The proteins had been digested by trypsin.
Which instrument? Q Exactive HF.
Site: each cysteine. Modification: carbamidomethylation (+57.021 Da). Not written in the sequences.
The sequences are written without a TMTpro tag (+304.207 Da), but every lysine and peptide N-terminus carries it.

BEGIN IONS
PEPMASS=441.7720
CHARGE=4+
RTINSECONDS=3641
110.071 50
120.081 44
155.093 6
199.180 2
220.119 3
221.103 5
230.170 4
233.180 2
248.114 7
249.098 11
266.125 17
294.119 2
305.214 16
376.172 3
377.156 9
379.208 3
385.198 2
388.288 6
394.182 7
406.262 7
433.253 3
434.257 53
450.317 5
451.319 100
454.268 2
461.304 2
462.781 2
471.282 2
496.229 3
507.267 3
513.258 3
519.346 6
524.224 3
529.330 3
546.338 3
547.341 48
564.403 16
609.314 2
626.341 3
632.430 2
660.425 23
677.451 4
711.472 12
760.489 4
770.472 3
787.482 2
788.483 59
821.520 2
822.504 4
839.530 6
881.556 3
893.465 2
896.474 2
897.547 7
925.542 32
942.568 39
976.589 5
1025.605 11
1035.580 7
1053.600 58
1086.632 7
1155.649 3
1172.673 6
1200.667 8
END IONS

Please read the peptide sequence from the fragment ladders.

For precursor m/z 441.7720 and charge 4+: neutral mass 1763.059 Da.

The y ladder begins at 19.018 (water plus a proton) and is read from the C-terminus:
y1 451.319: +432.301 = K(+304.21)
y2 564.403: +113.084 = L/I
y3 711.472: +147.069 = F
y4 839.530: +128.058 = Q
y5 976.589: +137.059 = H
Intact peptide (MH+) less the final y ion: 787.48 = an unread stretch

b series, read from the N-terminus, starting from a proton (1.007):
b1 434.257: +433.250 = E with the terminal +304.21
b2 547.341: +113.084 = L/I
b3 660.425: +113.084 = L/I
b4 788.483: +128.058 = Q
b5 925.542: +137.059 = H
b6 1053.600: +128.058 = Q
b7 1200.667: +147.067 = F
Spacing between the final b ion and MH+ minus water: 545.39 = a gap that could be K(+304.21) + L/I

Matched peptide: ELLQHQFLK. Calculated mass: 1763.059 Da. The ladders do not distinguish L from I.

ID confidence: confident, 99%
Peak assignments: 451.319 y_1, 564.403 y_2, 711.472 y_3, 839.530 y_4, 976.589 y_5, 434.257 b_1, 547.341 b_2, 660.425 b_3, 788.483 b_4, 925.542 b_5, 1053.600 b_6, 1200.667 b_7, 821.520 y_4-H2O, 822.504 y_4-NH3, 529.330 b_2-H2O, 770.472 b_4-H2O, 454.268 b_5-H2O++, 406.262 a_1, 519.346 a_2, 632.430 a_3, 760.489 a_4, 897.547 a_5, 1025.605 a_6, 1172.673 a_7, 266.125 QH internal, 379.208 LQH internal, 394.182 QHQ internal, 507.267 LQHQ internal, 110.071 Imm-H, 120.081 Imm-F, 305.214 intact tag